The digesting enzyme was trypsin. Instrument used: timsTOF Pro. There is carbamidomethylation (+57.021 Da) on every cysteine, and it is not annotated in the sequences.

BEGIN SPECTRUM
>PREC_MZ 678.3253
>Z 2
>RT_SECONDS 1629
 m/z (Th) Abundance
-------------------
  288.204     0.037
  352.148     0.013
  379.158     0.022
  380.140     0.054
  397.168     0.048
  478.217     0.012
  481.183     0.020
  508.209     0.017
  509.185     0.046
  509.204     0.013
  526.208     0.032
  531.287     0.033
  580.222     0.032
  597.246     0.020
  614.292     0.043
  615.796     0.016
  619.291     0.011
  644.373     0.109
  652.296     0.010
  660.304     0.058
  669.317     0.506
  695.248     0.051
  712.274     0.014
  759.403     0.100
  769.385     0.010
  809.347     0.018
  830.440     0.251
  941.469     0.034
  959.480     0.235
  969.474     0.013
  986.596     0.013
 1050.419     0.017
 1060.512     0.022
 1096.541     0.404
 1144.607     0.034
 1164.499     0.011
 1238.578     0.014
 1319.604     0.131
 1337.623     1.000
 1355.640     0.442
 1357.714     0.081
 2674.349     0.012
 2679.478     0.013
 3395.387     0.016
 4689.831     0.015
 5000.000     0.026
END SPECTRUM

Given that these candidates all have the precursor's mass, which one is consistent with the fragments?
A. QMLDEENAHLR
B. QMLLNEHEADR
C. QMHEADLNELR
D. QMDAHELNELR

Choice C, QMHEADLNELR. In terms of matched b and y ions, the counts are 3 for A, 2 for B, 12 for C and 6 for D.

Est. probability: 99%
Peaks accounted for: 669.317 is precursor-H2O^2; 1355.640 is precursor; 1096.541 is y9; 830.440 is y7; 959.480 is y8; 644.373 is y5; 759.403 is y6; 380.140 is b3-NH3; 695.248 is b6-NH3; 397.168 is b3; 509.185 is b4-NH3; 614.292 is y10^2; 288.204 is y2; 941.469 is y8-H2O; 531.287 is y4; 526.208 is b4; 580.222 is b5-NH3; 379.158 is b3-H2O; 597.246 is b5; 712.274 is b6; 1164.499 is b10-NH3